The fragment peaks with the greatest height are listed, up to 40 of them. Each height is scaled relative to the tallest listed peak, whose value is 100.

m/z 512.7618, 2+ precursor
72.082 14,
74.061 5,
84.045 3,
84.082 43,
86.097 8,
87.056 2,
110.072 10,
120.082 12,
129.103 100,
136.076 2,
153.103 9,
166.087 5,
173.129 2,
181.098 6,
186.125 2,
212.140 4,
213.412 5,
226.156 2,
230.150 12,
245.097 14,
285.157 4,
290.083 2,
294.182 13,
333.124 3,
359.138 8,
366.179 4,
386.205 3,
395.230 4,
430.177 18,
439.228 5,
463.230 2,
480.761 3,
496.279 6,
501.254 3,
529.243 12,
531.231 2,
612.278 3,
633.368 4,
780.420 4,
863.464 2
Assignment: PM[Oxidation]NAVTTKF (confidence 99%)
Monoisotopic mass: 1023.5059 Da | Intensity explained: 52% | Bond coverage: 7 of 8 | Protein: pre-mRNA 3' end processing protein WDR33 (WDR33, Q9C0J8) | Residues: 102-110 | Protein's organism: Homo sapiens | Order taken from the database: P1-M2
Labelled peaks:
ion	m/z
imm(K-NH3)	84.082
b4	430.177
b2	245.097
imm(V)	72.082
y2	294.182
imm(F)	120.082
b5	529.243
b3	359.138
y4	496.279
b2-CH4SO	181.098
imm(T)	74.061
y1	166.087
y7	780.420
NAV internal	285.157
b4-CH4SO	366.179
y3	395.230
a5	501.254
b6-H2O	612.278
M[Oxidation]NA internal	333.124
parent-CH4SO^2+	480.761
NAVT internal	386.205
y8-CH4SO	863.464
imm(N)	87.056

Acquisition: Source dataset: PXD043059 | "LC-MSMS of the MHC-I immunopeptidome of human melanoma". Species: Homo sapiens. Conditions of this sample: extract: MHC class I immunoprecipitated peptides. The peptides went into the measurement without being digested by a protease. The mass spectrometer was orbitrap.